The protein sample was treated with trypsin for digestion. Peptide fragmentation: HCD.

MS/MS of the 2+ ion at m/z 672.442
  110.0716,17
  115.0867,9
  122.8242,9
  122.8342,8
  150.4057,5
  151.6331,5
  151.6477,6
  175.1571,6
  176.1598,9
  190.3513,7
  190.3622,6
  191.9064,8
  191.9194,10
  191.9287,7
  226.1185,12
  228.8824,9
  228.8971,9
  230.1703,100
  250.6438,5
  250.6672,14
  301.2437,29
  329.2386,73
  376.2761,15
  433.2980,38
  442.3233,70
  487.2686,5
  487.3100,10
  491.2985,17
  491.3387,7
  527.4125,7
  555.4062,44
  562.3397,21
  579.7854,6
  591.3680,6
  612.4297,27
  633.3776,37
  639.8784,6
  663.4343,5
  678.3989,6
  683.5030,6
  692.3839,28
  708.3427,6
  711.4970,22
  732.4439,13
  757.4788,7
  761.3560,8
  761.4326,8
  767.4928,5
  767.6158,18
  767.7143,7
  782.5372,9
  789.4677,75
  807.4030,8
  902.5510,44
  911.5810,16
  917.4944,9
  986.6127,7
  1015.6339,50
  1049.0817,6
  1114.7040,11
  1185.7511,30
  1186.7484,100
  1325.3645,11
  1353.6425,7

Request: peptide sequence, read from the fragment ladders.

A precursor at m/z 672.442 with charge 2+ means a neutral mass of 1342.869 Da.

y-ion series, C-terminus onward, starting at 19.018 (water plus a proton):
y1 376.2761: +357.2583 = K(+229.16)
y2 433.2980: +57.0219 = G
y3 562.3397: +129.0417 = E
y4 633.3776: +71.0379 = A
y5 732.4439: +99.0663 = V
y6 789.4677: +57.0238 = G
y7 902.5510: +113.0833 = L/I
y8 1015.6339: +113.0829 = L/I
What remains between the final y ion and the whole peptide (MH+)? 328.24 = V with the terminal +229.16

Reading from the N-terminal end, the b series starts at a proton (1.007):
b1 329.2386: +328.2313 = V with the terminal +229.16
b2 442.3233: +113.0847 = L/I
b3 555.4062: +113.0829 = L/I
b4 612.4297: +57.0235 = G
b5 711.4970: +99.0673 = V
b6 782.5372: +71.0402 = A
b7 911.5810: +129.0438 = E
Delta (MH+ - H2O - last b): 414.29 = a gap consistent with G + K(+229.16)

Calculated mass 1342.859 Da; matched peptide (+229.16)-VLIGVAEGK(+229.16). These steps cannot tell L from I.

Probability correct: 90%
Fragment annotation:
mz,ion
230.17,cleaved tag
301.24,a1
329.24,b1
376.28,y1
433.30,y2
442.32,b2
527.41,a3
555.41,b3
562.34,y3
612.43,b4
633.38,y4
663.43,prec-H2O++
683.50,a5
711.50,b5
732.44,y5
782.54,b6
789.47,y6
902.55,y7
911.58,b7
1015.63,y8